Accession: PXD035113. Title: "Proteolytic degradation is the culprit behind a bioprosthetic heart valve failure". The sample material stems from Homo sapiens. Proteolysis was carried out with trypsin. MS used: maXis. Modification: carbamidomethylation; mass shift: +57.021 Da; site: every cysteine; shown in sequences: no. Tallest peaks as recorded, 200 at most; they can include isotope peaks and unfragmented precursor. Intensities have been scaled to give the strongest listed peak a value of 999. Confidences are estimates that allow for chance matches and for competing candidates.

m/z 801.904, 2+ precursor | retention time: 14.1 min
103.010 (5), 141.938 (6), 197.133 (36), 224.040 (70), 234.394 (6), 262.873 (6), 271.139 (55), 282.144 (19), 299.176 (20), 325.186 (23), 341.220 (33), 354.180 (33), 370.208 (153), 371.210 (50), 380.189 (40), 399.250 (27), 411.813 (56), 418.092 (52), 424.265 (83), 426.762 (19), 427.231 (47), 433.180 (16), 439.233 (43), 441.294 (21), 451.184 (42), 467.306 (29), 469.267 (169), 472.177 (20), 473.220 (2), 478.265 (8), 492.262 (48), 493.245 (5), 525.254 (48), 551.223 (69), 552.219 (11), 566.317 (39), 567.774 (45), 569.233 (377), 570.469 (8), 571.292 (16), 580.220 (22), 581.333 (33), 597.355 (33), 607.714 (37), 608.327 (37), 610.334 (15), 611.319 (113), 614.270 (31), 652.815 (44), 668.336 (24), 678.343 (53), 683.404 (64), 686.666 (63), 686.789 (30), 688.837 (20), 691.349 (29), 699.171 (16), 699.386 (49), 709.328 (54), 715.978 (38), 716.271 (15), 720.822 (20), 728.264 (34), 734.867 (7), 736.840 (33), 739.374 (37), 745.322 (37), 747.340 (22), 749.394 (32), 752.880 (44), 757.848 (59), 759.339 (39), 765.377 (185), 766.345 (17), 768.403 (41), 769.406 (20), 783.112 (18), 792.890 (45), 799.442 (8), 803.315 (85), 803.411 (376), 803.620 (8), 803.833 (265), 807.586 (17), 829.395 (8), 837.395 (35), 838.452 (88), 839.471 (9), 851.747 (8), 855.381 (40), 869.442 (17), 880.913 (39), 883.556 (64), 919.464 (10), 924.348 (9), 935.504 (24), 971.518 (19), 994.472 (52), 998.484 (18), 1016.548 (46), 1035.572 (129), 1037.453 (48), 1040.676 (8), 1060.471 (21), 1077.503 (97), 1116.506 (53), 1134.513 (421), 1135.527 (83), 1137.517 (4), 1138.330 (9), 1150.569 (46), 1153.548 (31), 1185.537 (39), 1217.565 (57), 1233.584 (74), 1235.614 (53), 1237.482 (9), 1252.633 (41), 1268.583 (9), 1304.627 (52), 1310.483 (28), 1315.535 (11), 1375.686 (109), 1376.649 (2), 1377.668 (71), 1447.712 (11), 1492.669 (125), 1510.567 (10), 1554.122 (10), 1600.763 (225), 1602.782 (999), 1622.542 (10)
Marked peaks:
int. QAA	271.139
b3-NH3	282.144
b3	299.176
b4	370.208
b4 13C	371.210
y4	472.177
y5-H2O	551.223
y12++	567.774
y5	569.233
y14++	652.815
y7-H2O	747.340
b9-H2O	749.394
parent-H2O++	792.890
b10	838.452
b11	935.504
y10	994.472
b12-H2O	1016.548
y11-NH3	1060.471
y11	1077.503
y12-H2O	1116.506
y12	1134.513
y13	1233.584
y14	1304.627
y15	1375.686
b16	1447.712
parent	1602.782
Peptide call: VQAAVGT[-18.0106]SAAPVPSDNH, probability 0.85
Modifications: dehydration on T7; Explained intensity: 40%; Backbone bonds with an ion: 11 of 16; From protein: Apolipoprotein E (APOE, P02649); Location: 301-317; Neutral mass: 1601.793 Da; Residues the ladder does not order: V1-Q2, S8-A10, S14-N16